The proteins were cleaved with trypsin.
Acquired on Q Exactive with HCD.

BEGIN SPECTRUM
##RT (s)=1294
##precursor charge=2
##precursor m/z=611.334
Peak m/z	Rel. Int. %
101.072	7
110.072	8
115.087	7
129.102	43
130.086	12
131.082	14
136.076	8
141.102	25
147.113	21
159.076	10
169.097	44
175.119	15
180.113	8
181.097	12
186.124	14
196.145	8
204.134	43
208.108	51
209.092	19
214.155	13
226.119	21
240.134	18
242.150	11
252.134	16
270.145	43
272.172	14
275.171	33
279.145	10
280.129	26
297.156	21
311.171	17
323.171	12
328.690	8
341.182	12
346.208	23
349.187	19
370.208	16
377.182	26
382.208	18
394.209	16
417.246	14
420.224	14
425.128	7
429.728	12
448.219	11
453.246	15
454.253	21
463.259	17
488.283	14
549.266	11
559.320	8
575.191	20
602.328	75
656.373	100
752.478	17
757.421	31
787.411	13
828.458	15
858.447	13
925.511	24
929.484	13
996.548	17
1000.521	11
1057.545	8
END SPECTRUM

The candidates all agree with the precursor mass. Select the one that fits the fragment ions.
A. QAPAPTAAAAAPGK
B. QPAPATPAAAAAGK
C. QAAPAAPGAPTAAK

QPAPATPAAAAAGK, candidate B.

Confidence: 99%
Marked peaks: 101.072: a1, 129.102: y1-H2O, 130.086: y1-NH3, 141.102: int. PA-CO, 147.113: y1, 169.097: int. PA, 186.124: y2-H2O, 204.134: y2, 208.108: b2-H2O, 209.092: b2-NH3, 226.119: b2, 240.134: int. APA, 252.134: int. PAT-H2O, 270.145: int. PAT, 275.171: y3, 279.145: b3-H2O, 280.129: b3-NH3, 297.156: b3, 311.171: int. PAAA, 328.690: y8(2+), 341.182: int. APAT, 346.208: y4, 370.208: y9-H2O(2+), 377.182: b4-NH3, 382.208: int. PAAAA, 394.209: b4, 417.246: y5, 448.219: b5-NH3, 453.246: int. PAAAAA, 454.253: y11-H2O(2+), 463.259: y11(2+), 488.283: y6, 549.266: b6-NH3, 559.320: y7, 602.328: p-H2O(2+), 656.373: y8, 757.421: y9, 787.411: b9-H2O, 828.458: y10, 858.447: b10-H2O, 925.511: y11, 929.484: b11-H2O, 996.548: y12, 1000.521: b12-H2O, 1057.545: b13-H2O